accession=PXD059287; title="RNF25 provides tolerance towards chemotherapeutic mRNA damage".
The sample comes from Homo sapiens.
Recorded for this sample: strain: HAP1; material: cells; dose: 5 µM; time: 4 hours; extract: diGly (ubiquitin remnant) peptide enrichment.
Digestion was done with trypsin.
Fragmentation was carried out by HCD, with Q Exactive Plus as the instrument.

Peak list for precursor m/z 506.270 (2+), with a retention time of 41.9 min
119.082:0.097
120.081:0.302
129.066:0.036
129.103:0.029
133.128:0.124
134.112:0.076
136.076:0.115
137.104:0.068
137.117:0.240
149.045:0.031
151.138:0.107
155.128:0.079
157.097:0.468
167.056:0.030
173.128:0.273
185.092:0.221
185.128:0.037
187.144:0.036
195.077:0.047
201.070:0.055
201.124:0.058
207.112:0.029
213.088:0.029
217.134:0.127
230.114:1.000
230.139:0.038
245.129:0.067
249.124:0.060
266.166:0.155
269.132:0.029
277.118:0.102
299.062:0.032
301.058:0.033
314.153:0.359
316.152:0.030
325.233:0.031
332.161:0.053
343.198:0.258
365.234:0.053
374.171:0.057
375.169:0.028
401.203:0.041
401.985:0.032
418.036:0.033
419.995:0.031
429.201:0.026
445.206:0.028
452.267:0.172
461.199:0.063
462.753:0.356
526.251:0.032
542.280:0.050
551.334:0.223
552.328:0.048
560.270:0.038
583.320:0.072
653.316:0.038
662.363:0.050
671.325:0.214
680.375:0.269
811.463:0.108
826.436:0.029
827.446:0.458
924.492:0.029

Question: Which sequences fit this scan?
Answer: SPFEVSVDK[+4.0251] - almost certain, 99%

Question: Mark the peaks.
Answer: y1 (151.138), y2 (266.166), y3 (365.234), y4 (452.267), y5 (551.334), y6 (680.375), y7 (827.446), y8 (924.492), y8++ (462.753), b2 (185.092), b3 (332.161), b4 (461.199), b5 (560.270), y1-H2O (133.128), y1-NH3 (134.112), y6-H2O (662.363), b3-H2O (314.153), a2 (157.097), int PF-CO (217.134), int PF (245.129), int FE-CO (249.124), int FE (277.118), int EVS (316.152), int PFE (374.171), int VSVD (401.203), immonium F (120.081)

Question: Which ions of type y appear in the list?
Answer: y1, y2, y3, y4, y5, y6, y7 and y8.

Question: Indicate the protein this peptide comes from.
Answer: Filamin-B (FLNB, O75369), residues 341 to 349.

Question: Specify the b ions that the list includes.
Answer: b2, b3, b4 and b5.

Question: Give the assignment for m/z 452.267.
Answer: For m/z 452.267, the assignment is y4: the last 4 residues (SVDK), charge 1+.